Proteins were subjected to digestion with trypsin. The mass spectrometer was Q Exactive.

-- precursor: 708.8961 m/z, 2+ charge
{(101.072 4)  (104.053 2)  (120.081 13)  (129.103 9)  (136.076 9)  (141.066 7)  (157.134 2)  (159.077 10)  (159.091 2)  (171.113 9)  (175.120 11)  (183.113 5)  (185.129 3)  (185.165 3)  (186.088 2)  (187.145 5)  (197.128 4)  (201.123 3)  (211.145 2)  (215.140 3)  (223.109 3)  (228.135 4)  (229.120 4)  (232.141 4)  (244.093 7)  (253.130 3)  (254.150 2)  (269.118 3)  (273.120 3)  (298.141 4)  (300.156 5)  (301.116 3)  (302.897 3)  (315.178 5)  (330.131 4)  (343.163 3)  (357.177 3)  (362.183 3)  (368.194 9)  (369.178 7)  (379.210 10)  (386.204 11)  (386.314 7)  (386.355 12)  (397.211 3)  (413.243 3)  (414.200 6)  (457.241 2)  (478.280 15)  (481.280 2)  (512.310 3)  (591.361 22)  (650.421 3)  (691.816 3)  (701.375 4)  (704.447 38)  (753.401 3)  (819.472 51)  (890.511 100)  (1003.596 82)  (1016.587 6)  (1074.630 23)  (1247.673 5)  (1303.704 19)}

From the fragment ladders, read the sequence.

The precursor appears at m/z 708.8961 with charge 2+; its neutral mass is 1415.778 Da.

y series, C-terminal end first, starting from the mass of water plus a proton (19.018):
y1 175.120: +156.102 = R
y2 232.141: +57.021 = G
y3 379.210: +147.069 = F
y4 478.280: +99.070 = V
y5 591.361: +113.081 = L/I
y6 704.447: +113.086 = L/I
y7 819.472: +115.025 = D
y8 890.511: +71.039 = A
y9 1003.596: +113.085 = L/I
y10 1074.630: +71.034 = A
y? 1303.704: +229.074 = possibly D + N
From: last y ion; to: whole peptide (MH+); difference: 113.08 = L/I

The b-ion series, read from the N-terminus, with a start of 1.007 (one proton):
b2 171.113: +170.106 = possibly A + V, or G + L/I
b3 228.135: +57.022 = G
b4 343.163: +115.028 = possibly D
b5 414.200: +71.037 = A

Between the cleavages of b 171.113 and y 1303.704, by the precursor mass: 57.02 = G

These singly charged ions give only part of the sequence: LGG(115.028 Da)ALADLLVFGR. Read L as L or I.

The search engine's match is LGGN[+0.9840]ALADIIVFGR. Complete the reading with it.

- N[+0.9840]: calculated 115.027, observed 115.028
Peptide mass: 1415.777 Da (calculated).

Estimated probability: 98%
Peaks accounted for:
ion	m/z
y8	890.511
y9	1003.596
y7	819.472
y6	704.447
y10	1074.630
y5	591.361
y13	1303.704
y4	478.280
immonium F	120.081
y1	175.120
a5	386.204
y3	379.210
b2	171.113
internal GN[+0.9840]A	244.093
b5	414.200
internal N[+0.9840]AL	300.156
b3	228.135
internal DI	229.120
y2	232.141
internal GGN[+0.9840]A	301.116
internal LADI	413.243
internal DI-28	201.123
y3-17	362.183
internal GN[+0.9840]AL	357.177
b4	343.163
internal AL	185.129
internal AL-28	157.134